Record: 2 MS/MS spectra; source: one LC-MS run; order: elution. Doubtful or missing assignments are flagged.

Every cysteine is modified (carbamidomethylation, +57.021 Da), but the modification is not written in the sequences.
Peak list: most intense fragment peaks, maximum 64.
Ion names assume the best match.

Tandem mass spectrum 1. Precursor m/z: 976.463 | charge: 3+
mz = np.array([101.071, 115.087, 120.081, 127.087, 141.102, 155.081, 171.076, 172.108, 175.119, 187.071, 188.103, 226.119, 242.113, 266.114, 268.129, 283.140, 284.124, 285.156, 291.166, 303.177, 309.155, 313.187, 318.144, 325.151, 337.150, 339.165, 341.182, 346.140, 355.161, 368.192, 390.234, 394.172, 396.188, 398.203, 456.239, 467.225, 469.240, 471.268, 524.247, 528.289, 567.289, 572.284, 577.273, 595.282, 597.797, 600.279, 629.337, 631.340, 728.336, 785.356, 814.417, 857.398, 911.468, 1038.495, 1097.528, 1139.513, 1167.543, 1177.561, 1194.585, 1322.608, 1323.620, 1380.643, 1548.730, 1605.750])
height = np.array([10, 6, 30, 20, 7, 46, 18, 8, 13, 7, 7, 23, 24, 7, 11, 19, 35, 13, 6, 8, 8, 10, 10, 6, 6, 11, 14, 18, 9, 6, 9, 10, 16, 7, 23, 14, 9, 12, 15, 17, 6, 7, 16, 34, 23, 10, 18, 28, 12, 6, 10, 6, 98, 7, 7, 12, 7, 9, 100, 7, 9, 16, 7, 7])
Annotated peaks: nothing assigned
Best match: no confident match
Observed mass: 2926.367 Da

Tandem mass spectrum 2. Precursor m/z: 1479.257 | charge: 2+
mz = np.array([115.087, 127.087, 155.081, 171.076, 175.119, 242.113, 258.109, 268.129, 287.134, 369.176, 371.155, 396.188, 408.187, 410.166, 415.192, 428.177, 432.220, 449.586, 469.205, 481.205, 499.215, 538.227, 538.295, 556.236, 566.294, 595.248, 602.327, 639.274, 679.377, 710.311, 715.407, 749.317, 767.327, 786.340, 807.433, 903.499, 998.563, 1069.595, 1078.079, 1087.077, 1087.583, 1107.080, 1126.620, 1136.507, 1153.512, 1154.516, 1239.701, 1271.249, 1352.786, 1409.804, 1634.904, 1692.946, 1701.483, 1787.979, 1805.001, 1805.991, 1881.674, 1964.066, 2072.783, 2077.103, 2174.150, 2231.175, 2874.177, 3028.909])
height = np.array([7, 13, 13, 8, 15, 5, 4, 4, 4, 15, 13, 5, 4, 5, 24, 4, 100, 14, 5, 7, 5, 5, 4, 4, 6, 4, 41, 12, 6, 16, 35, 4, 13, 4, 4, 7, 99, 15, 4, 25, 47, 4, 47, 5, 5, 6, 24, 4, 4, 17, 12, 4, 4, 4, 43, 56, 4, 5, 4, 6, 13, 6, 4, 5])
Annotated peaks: y1 +R at 175.119, y4 +P(+15.99)GS at 432.220, y6 +GL at 602.327, y7 +L at 715.407, y10 +P(+15.99)GI at 998.563, y11 +A at 1069.595, y12 +G at 1126.620, y13 +L at 1239.701, y14 +L at 1352.786, y15 +G at 1409.804, y17 +PQ at 1634.904, y19 +P(+15.99)G at 1805.001, y23++ at 1087.077, b2 +GP at 155.081, b3 +S at 242.113, b5 +GE at 428.177, b6 +A at 499.215, b7 +G at 556.236, b14 at 1153.512, y4-NH3 at 415.192, y19-NH3 at 1787.979, y23-H2O++ at 1078.079, y24-NH3++ at 1107.080, b5-H2O at 410.166, b6-H2O at 481.205, b7-H2O at 538.227, b8-H2O at 639.274, b9-H2O at 710.311, b10-H2O at 767.327, a2 at 127.087, int(P(+15.99)G) at 171.076, int(GEA) at 258.109, int(GPP(+15.99)) at 268.129, int(GTAG) at 287.134, int(PP(+15.99)GT) at 369.176, int(PSGE) at 371.155, int(P(+15.99)GPQ) at 396.188, int(P(+15.99)GPQGL) at 566.294, y23++ 13C at 1087.583, b14 13C at 1154.516, y19 13C at 1805.991
Best match: GPSGEAGTAGPP(+15.99)GTP(+15.99)GPQGLLGAP(+15.99)GILGLP(+15.99)GSR
P(correct): 70%
Other candidates: something unlisted (prob. 30%)
Observed mass: 2956.499 Da

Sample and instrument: Derived from Homo sapiens. The sample: material: normal palmar fascia explant tissue; clinical group: normal (carpal tunnel surgery control). Enzymatic digestion was performed using trypsin. The data come from Q Exactive.